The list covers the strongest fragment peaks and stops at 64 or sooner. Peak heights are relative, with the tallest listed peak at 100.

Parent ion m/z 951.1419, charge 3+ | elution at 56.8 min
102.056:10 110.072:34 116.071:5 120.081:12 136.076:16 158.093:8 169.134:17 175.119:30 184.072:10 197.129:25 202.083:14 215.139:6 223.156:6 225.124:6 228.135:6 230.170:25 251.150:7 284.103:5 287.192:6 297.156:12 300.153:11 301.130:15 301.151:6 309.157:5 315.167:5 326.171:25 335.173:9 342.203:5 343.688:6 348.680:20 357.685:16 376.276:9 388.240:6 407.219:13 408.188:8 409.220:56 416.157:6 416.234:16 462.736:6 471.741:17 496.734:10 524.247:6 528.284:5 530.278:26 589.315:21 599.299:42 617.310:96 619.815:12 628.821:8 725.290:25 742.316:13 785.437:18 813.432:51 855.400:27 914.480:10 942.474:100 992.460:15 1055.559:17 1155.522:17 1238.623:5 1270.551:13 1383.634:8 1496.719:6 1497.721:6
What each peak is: 175.119 -> y1; 409.220 -> y3; 524.247 -> y4; 742.316 -> y5; 855.400 -> y6; 992.460 -> y7; 496.734 -> y7++; 1155.522 -> y8; 1270.551 -> y9; 1383.634 -> y10; 1496.719 -> y11; 287.192 -> b1; 416.234 -> b2; 530.278 -> b3; 617.310 -> b4; 813.432 -> b6; 942.474 -> b7; 1055.559 -> b8; 158.093 -> y1-NH3; 725.290 -> y5-NH3; 599.299 -> b4-H2O; 1238.623 -> b10-H2O; 388.240 -> a2; 589.315 -> a4; 785.437 -> a6; 914.480 -> a7; 169.134 -> int(PV-CO); 184.072 -> int(NS-H2O); 197.129 -> int(PV); 202.083 -> int(NS); 223.156 -> int(HL-CO); 228.135 -> int(IN); 251.150 -> int(HL); 297.156 -> int(INS-H2O); 301.130 -> int(YH); 301.151 -> int(NSV); 315.167 -> int(INS); 326.171 -> int(PVE); 342.203 -> int(VEI); 416.157 -> int(DYH); 102.056 -> E immonium; 110.072 -> H immonium; 136.076 -> Y immonium; 230.170 -> whole tag; 1497.721 -> y11 13C
Likeliest peptide: [TMT6plex]-GENSPVEINSVLLDYHLW[Dioxidation]DYAR, probability 90%
Modified residues: a TMT 6/10/11-plex tag on the N-terminus and dioxidation on W18
Molecular formula: C125[13C]4H192N31[15N]O41
Calculated mass: 2850.4027 Da
Intensity explained: 83%
From protein: Queuosine 5'-phosphate N-glycosylase/hydrolase (QNG1, G3X8U3)
Residues the ladder does not order: P5-V6, N9-V11, Y20-A21

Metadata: The sample derives from Mus musculus. The sample: strain: C57BL/6 background; material: tibialis anterior muscle; health: mixed: healthy and Duchenne muscular dystrophy models; time: 16 weeks of age; multiplexed genotypes: wild type, mdx, mdx52 (3 mice each); fraction: IEF fraction 30. Proteolytic enzyme: trypsin. Note that the data were acquired on Q Exactive with HCD fragmentation.